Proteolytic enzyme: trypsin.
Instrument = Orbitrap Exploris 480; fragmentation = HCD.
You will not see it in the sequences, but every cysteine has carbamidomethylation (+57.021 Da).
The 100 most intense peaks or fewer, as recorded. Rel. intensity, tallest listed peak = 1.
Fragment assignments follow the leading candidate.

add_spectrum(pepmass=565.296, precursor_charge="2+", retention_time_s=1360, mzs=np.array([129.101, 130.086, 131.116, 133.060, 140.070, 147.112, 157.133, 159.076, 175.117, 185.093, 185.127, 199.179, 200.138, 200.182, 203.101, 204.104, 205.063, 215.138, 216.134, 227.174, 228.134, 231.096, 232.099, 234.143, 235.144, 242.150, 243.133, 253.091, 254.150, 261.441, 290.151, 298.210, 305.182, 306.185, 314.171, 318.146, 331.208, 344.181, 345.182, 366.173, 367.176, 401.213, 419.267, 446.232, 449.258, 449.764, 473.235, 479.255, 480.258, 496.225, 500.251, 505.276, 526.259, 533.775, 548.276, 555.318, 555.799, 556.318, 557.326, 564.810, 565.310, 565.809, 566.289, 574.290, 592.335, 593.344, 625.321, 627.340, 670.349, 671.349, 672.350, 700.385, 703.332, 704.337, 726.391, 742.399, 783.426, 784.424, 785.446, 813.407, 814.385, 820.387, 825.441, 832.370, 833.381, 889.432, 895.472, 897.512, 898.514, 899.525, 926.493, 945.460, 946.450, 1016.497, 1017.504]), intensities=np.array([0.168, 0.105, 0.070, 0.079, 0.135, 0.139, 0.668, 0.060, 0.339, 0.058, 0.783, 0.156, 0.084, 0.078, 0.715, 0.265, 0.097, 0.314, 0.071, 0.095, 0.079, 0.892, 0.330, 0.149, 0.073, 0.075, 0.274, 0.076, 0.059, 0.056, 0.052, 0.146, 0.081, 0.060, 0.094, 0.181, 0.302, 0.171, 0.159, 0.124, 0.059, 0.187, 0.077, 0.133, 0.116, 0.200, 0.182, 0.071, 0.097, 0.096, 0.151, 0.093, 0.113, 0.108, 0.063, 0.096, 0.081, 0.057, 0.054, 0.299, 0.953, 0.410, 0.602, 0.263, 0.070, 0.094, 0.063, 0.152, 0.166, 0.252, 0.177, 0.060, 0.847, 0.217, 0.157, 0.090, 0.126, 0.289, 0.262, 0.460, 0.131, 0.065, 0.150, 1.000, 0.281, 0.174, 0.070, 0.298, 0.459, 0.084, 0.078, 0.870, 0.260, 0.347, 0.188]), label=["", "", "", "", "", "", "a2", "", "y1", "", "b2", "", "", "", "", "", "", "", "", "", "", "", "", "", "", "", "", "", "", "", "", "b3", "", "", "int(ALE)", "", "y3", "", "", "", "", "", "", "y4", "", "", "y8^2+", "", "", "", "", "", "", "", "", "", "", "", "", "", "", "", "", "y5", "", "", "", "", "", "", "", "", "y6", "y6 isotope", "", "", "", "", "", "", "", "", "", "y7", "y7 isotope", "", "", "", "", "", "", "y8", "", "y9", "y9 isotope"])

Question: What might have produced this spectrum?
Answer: LALEEQDGVR (0.99)

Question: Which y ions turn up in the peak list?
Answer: y1, y3, y4, y5, y6, y7, y8 and y9.

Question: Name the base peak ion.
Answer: Ion y7 is the peak at m/z 832.370: the last 7 residues (EEQDGVR), charge 1+.